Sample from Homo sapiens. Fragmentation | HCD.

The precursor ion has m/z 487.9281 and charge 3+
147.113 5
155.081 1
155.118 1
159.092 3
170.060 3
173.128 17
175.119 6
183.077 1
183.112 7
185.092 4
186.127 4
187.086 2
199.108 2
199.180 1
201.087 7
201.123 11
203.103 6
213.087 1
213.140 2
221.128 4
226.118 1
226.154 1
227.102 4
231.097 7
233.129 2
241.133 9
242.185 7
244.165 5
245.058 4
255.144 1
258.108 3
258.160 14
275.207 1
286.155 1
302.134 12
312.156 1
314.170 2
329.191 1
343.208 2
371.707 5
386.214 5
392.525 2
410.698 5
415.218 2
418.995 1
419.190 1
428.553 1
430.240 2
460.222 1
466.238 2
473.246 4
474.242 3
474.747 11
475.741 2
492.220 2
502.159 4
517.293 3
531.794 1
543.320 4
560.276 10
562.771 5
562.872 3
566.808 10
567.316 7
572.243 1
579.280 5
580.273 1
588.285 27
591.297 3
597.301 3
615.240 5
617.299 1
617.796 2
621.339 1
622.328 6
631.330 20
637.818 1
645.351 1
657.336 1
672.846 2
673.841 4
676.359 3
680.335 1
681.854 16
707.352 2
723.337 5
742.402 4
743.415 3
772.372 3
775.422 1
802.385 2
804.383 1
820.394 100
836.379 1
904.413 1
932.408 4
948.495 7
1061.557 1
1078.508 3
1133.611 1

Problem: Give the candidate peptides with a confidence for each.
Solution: {"VTEALKPYSSGGPR": "confident"}

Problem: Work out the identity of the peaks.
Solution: y1 at 175.119, y3 at 329.191, y4 at 386.214, y5 at 473.246, y6 at 560.276, y7 at 723.337, y8 at 820.394, y8++ at 410.698, y9 at 948.495, y9++ at 474.747, y11++ at 566.808, y12++ at 631.330, y13++ at 681.854, b2 at 201.123, y2-NH3 at 255.144, y8-H2O at 802.385, y9-NH3++ at 466.238, y12-H2O++ at 622.328, y13-H2O++ at 672.846, b2-H2O at 183.112, b3-H2O at 312.156, a2 at 173.128, int(GP) at 155.081, int(EA-H2O) at 183.077, int(EA) at 201.087, int(TE-CO) at 203.103, int(TE-H2O) at 213.087, int(KP) at 226.154, int(TE) at 231.097, int(LK) at 242.185, int(TEA) at 302.134, int(EAL) at 314.170, int(TEAL) at 415.218

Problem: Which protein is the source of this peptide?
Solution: Glucose-6-phosphate isomerase (GPI, P06744), residues 167 to 180.

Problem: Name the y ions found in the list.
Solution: y1, y3, y4, y5, y6, y7, y8, y9, y11, y12 and y13.